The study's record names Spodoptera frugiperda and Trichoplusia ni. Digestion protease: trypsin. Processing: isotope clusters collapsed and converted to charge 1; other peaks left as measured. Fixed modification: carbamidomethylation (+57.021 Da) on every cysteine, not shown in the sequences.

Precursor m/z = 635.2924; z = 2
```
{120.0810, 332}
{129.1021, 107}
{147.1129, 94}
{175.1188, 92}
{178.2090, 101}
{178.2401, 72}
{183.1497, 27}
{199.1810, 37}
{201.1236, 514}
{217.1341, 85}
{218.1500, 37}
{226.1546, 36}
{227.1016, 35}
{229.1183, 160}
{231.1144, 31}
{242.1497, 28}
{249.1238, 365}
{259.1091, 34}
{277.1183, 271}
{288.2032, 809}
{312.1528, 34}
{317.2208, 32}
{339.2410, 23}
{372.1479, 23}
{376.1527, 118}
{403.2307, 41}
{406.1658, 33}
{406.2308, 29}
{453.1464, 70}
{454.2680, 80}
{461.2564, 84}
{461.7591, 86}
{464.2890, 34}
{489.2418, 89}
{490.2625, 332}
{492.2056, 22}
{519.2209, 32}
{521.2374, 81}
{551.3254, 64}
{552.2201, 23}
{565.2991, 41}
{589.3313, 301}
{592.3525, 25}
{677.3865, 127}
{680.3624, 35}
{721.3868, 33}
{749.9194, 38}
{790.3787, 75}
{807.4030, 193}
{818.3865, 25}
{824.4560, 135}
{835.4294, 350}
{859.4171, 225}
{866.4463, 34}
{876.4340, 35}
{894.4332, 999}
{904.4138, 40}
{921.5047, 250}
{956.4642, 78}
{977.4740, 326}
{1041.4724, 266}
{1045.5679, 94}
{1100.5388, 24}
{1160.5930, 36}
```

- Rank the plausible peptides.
  DLM[+15.9949]SW[+31.9898]VSDIR
ID confidence: 90%

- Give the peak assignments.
  175.1188 [y1]; 201.1236 [a2]; 229.1183 [b2]; 288.2032 [y2]; 376.1527 [b3]; 403.2307 [y3]; 453.1464 [internal-M[+15.9949]SW[+31.9898]]; 489.2418 [y8-CH4SO^2]; 490.2625 [y4]; 492.2056 [internal-SW[+31.9898]VS]; 521.2374 [y8^2]; 589.3313 [y5]; 790.3787 [y6-NH3]; 807.4030 [y6]; 894.4332 [y7]; 977.4740 [y8-CH4SO]; 1041.4724 [y8]

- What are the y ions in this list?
  y1, y2, y3, y4, y5, y6, y7 and y8.

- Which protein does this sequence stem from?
  Spectrin alpha chain isoform X1 (LOC113494614, A0A7E5VKL6, Trichoplusia ni), residues 376 to 385.